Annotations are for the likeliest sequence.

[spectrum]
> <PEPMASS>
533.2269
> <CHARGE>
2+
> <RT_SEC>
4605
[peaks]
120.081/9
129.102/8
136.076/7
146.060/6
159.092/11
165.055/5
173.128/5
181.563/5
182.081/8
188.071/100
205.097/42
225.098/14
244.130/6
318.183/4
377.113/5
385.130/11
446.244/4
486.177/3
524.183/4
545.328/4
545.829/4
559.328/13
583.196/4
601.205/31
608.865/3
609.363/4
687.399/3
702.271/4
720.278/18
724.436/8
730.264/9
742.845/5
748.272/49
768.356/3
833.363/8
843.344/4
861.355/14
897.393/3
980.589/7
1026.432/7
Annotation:
  205.097 y1 +W
  318.183 y2 +I
  225.098 b2 +SH
  385.130 b3 +C(+57.02)
  486.177 b4 +T
  601.205 b5 +D
  748.272 b6 +F
  861.355 b7 +I
  583.196 b5-H2O
  730.264 b6-H2O
  843.344 b7-H2O
  720.278 a6
  833.363 a7
  377.113 int(C(+57.02)TD)
  524.183 int(C(+57.02)TDF)
  120.081 Imm-F
  159.092 Imm-W
Possible sequences:
- SHC(+57.02)TDFIW (99%)
PTMs: carbamidomethylation on C3; Elemental formula: C48H64N12O14S; Precursor mass error: +0.6 ppm; Share of listed intensity explained: 52%; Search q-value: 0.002; Order not fixed by the main ion series: S1-H2

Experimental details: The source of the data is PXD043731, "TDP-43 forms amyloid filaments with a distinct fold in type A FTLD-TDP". The sample was taken from Homo sapiens. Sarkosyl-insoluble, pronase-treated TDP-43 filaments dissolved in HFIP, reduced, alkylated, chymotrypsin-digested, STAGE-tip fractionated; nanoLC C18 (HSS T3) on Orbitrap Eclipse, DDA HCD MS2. Digestion was done with chymotrypsin. Spectra were recorded on Orbitrap Eclipse using HCD fragmentation.